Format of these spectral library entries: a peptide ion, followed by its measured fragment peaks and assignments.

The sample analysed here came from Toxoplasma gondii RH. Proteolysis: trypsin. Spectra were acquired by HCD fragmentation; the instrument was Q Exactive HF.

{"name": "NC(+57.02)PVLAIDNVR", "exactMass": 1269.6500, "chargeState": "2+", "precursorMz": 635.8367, "peaks": [[98.025, 66], [101.072, 167], [102.056, 105], [110.072, 278], [115.051, 155], [120.082, 366], [129.066, 66], [129.103, 290], [130.086, 61], [132.067, 76], [132.077, 852], [133.043, 100, "immonium C(cam)"], [136.076, 709], [147.077, 57], [147.113, 116], [155.082, 76], [158.093, 118, "y1-NH3"], [159.077, 155], [166.054, 161], [169.135, 298], [172.108, 63], [173.092, 68], [173.129, 355], [175.119, 364, "y1"], [183.113, 105], [185.129, 68], [186.124, 73], [197.129, 276], [199.182, 267], [200.105, 67], [201.124, 248], [213.160, 67], [215.140, 101], [216.098, 88], [220.978, 630], [226.082, 53], [226.118, 63], [227.176, 249], [228.097, 148], [228.136, 67], [233.092, 126], [244.093, 119], [246.109, 191], [247.087, 101, "a2"], [249.159, 183], [251.102, 148], [254.151, 152], [258.055, 82, "b2-NH3"], [262.093, 105], [275.081, 331, "b2"], [280.105, 187], [293.114, 70], [296.198, 82], [304.129, 199], [310.213, 78, "internal-PVL"], [319.169, 53], [323.172, 109], [327.168, 98], [341.182, 303], [346.178, 109], [357.158, 55, "internal-C(+57.02)PV"], [359.194, 124], [376.223, 67], [381.251, 91, "internal-PVLA"], [388.234, 238, "y3"], [391.163, 219], [409.170, 125], [415.196, 77], [416.248, 53], [459.229, 55], [476.256, 94], [486.238, 105, "y4-NH3"], [494.260, 64], [503.256, 77, "y4"], [504.246, 117], [569.771, 65], [587.325, 60], [603.365, 69], [616.341, 118, "y5"], [626.302, 81], [626.788, 118], [658.363, 58], [667.234, 56], [687.385, 347, "y6"], [688.380, 61], [715.391, 248], [737.464, 122], [794.410, 57], [800.465, 474, "y7"], [828.470, 201], [861.451, 148], [866.487, 58], [873.446, 67], [899.530, 60, "y8"], [927.530, 61], [952.527, 165], [990.486, 132], [996.589, 1000, "y9"], [1029.521, 55], [1071.591, 105]]}
Probability: 0.90

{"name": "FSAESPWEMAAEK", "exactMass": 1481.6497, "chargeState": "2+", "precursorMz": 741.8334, "peaks": [[120.082, 1000, "immonium F"], [122.145, 126], [129.103, 166, "y1-H2O"], [136.077, 657], [147.113, 140, "y1"], [166.086, 198], [201.086, 116, "internal-AE"], [207.113, 284, "a2"], [217.097, 321, "b2-H2O"], [235.109, 177, "b2"], [288.133, 181, "b3-H2O"], [299.062, 261], [302.533, 232], [347.191, 140, "y3"], [359.029, 125], [418.232, 136, "y4"], [422.027, 122], [429.743, 106], [449.054, 128], [481.227, 202, "y8²⁺"], [544.219, 151], [678.316, 167, "y6"], [745.294, 244], [864.371, 122], [882.348, 130], [961.454, 354, "y8"], [962.425, 131], [1048.482, 183, "y9"]]}
Probability: 0.99

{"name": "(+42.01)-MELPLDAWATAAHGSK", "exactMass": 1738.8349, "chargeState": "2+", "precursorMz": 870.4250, "peaks": [[120.081, 473], [129.103, 281, "y1-H2O"], [130.087, 62, "y1-NH3"], [133.062, 168], [134.694, 54], [136.076, 486], [141.104, 60], [143.118, 52], [146.064, 171, "a1"], [147.114, 119, "y1"], [159.078, 67], [159.093, 147, "immonium W"], [159.113, 64], [169.134, 75], [171.114, 73], [173.128, 83], [174.059, 884, "b1"], [175.119, 82], [183.149, 267, "internal-LP-CO"], [185.164, 78], [187.109, 101], [199.182, 70], [200.141, 68], [201.125, 112, "internal-LD-CO"], [211.145, 183, "internal-LP"], [215.140, 107, "internal-EL-CO"], [226.120, 65], [228.135, 130], [229.118, 82, "internal-LD"], [243.135, 66, "internal-EL"], [245.126, 67], [262.149, 54], [291.168, 119, "y3"], [300.118, 102], [303.101, 1000, "b2"], [326.172, 497, "internal-PLD"], [397.207, 264, "internal-PLDA"], [416.186, 118, "b3"], [428.227, 199, "y4"], [448.252, 64], [499.262, 151, "y5"], [555.294, 109], [570.295, 123, "y6"], [583.299, 80], [654.332, 157, "y7-NH3"], [662.839, 153, "y13²⁺"], [671.351, 275, "y7"], [742.384, 365, "y8"], [744.470, 71], [744.601, 98], [928.459, 278, "y9"], [999.500, 177, "y10"], [1034.499, 74], [1045.574, 88], [1094.572, 68], [1114.531, 291, "y11"], [1227.637, 123], [1306.659, 89, "y13-H2O"], [1324.666, 837, "y13"]]}
Probability: 0.99